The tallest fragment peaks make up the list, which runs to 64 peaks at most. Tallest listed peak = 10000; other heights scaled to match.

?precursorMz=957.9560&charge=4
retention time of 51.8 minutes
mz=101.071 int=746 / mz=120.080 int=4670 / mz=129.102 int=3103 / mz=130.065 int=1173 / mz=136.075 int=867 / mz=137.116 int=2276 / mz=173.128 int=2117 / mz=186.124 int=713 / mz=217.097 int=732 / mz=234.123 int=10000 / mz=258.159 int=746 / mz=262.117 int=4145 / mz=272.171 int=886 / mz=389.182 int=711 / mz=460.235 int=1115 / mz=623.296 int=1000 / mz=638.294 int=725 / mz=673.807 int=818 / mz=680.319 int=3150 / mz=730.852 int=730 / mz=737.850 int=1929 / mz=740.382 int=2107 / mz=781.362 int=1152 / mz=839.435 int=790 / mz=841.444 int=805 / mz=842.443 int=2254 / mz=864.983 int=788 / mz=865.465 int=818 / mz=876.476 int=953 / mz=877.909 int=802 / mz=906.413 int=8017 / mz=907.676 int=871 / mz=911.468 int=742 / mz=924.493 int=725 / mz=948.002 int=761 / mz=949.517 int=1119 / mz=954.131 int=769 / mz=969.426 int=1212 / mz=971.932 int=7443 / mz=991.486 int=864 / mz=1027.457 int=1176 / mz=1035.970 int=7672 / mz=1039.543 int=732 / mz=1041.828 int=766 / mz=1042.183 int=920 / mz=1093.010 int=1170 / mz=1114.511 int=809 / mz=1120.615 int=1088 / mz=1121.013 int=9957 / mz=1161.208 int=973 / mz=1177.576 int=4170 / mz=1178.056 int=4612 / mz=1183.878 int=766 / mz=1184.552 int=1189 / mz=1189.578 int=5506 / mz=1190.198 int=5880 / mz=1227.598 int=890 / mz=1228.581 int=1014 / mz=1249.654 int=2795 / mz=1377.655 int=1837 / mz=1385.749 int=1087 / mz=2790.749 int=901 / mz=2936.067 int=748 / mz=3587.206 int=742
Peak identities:
y2: 272.171
y4: 460.235
y5: 623.296
y6: 680.319
y7: 781.362
y9: 969.426
y17^2: 877.909
y18^2: 906.413
y19^2: 971.932
y20^2: 1035.970
y22^2: 1121.013
y23^2: 1177.576
y34^3: 1189.578
b2: 262.117
b13^2: 737.850
y20-NH3^2: 1027.457
a2: 234.123
internal GK: 186.124
Imm-Q: 101.071
Imm-F: 120.080
Imm-Y: 136.075
Peptide matches: {"NFSDNQLQEGKNVIGLQMGTNRGASQAGMTGYGMPR with an M+1 precursor": 0.90}
Elemental formula: C158H255N51O54S3
Share of listed intensity explained: 58%
Protein match: Transgelin-2 (TAGLN2, P37802)
Species: Homo sapiens
Neutral mass: 3827.795 Da (M+1 peak)
Residues the ladder does not order: N1-F2, S3-V13, G15-L16, T20-A27, G28-M29, G33-M34, P35-R36

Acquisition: organism=Homo sapiens. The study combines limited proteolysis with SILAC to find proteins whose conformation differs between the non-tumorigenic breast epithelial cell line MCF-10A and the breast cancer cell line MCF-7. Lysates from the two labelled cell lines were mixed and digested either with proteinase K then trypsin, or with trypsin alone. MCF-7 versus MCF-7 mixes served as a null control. Recorded for this sample: material: cell lysate; method: SILAC, Q Exactive; silac pair: MCF-10A vs MCF-7. The enzyme used for digestion was trypsin. Peptides were fragmented with HCD.